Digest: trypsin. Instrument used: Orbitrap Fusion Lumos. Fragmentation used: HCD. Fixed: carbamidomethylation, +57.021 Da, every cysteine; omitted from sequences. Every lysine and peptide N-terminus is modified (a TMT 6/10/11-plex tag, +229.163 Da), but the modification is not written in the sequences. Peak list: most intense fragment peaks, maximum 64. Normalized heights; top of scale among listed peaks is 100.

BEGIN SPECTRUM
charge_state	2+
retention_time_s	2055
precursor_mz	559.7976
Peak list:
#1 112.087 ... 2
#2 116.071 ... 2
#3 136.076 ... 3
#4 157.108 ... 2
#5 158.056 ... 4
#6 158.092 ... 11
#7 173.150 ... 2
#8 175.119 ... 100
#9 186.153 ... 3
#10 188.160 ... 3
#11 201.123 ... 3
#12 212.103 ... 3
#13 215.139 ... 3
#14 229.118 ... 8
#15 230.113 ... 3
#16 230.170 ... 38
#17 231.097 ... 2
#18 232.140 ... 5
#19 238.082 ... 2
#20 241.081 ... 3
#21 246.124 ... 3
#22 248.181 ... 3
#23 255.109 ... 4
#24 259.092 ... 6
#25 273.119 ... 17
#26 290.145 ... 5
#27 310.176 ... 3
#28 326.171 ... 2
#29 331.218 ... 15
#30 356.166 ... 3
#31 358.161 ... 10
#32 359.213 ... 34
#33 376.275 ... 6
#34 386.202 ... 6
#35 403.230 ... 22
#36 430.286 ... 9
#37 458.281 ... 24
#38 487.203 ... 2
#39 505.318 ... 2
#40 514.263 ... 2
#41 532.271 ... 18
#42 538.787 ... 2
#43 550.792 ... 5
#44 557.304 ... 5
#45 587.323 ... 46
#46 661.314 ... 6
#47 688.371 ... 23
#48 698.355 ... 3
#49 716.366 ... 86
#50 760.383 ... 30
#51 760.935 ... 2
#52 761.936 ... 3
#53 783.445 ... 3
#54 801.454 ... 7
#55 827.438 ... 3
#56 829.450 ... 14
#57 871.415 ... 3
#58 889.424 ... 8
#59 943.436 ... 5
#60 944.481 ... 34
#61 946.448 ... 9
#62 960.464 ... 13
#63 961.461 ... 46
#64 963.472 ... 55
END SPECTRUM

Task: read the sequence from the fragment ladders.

The precursor appears at m/z 559.7976 with charge 2+; its neutral mass is 1117.581 Da.

The y series goes from the C-terminus, and its starting value is water plus a proton (19.018):
y1 175.119: +156.101 = R
y2 290.145: +115.026 = D
y3 403.230: +113.085 = L/I
y4 532.271: +129.041 = E
y5 661.314: +129.043 = E
y6 760.383: +99.069 = V
Gap between the last y ion and the whole peptide (MH+): 358.20 = E with the terminal +229.16

b series, read from the N-terminus, starting from a proton (1.007):
b1 359.213: +358.206 = E with the terminal +229.16
b2 458.281: +99.068 = V
b3 587.323: +129.042 = E
b4 716.366: +129.043 = E
b5 829.450: +113.084 = L/I
b6 944.481: +115.031 = D
What is left from the last b ion to MH+ less water: 156.10 = R

The match is EVEEIDR (calculated mass 1117.582 Da). Telling L from I takes more than these masses.

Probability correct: 0.99
Peaks accounted for: y1 175.12, b4 716.37, b3 587.32, intact tag 230.17, b6 944.48, b1 359.21, y6 760.38, b2 458.28, a4 688.37, y3 403.23, y4 532.27, y2-NH3 273.12, a1 331.22, b5 829.45, y1-NH3 158.09, internal VEE 358.16, a2 430.29, internal VE 229.12, a5 801.45, internal EE 259.09, y5 661.31, y3-NH3 386.20, y2 290.15, precursor-H2O²⁺ 550.79, internal EE-H2O 241.08, internal VE-CO 201.12, b4-H2O 698.36, y1-H2O 157.11, internal EE-CO 231.10, y4-H2O 514.26, Imm-R-NH3 112.09, internal EEID 487.20